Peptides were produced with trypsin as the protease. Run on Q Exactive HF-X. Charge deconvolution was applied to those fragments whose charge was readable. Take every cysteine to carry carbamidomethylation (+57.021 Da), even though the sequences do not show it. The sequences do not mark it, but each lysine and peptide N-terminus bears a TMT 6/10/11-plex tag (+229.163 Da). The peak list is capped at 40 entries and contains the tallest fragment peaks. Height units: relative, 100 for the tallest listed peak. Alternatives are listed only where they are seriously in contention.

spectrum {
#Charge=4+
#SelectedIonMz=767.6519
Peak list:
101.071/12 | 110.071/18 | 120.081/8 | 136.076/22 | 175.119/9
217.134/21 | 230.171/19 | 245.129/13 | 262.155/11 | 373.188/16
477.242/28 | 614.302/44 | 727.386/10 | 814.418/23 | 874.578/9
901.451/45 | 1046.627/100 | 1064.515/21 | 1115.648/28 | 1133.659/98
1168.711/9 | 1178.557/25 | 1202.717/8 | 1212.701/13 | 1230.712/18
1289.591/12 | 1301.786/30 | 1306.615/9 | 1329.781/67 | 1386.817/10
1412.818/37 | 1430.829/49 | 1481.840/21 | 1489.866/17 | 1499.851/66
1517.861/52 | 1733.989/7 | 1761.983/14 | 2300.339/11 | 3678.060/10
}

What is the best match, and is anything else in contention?
SLSKGDSPVTSPFQNYSSIHSQSR
Certainty: almost certain, 99%

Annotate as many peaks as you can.
Q immonium: 101.071
H immonium: 110.071
F immonium: 120.081
Y immonium: 136.076
y(1): 175.119
internal PF-CO: 217.134
cleaved tag: 230.171
internal PF: 245.129
y(3)-NH3: 373.188
y(4): 477.242
y(5): 614.302
y(6): 727.386
y(7): 814.418
b(4): 874.578
y(8): 901.451
b(6): 1046.627
y(9): 1064.515
b(7)-H2O: 1115.648
b(7): 1133.659
y(10): 1178.557
a(8): 1202.717
b(8)-H2O: 1212.701
b(8): 1230.712
y(11)-NH3: 1289.591
a(9): 1301.786
y(11): 1306.615
b(9): 1329.781
b(10)-H2O: 1412.818
b(10): 1430.829
a(11): 1489.866
b(11)-H2O: 1499.851
b(11): 1517.861
a(13): 1733.989
b(13): 1761.983

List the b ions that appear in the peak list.
b4, b6, b7, b8, b9, b10, b11 and b13.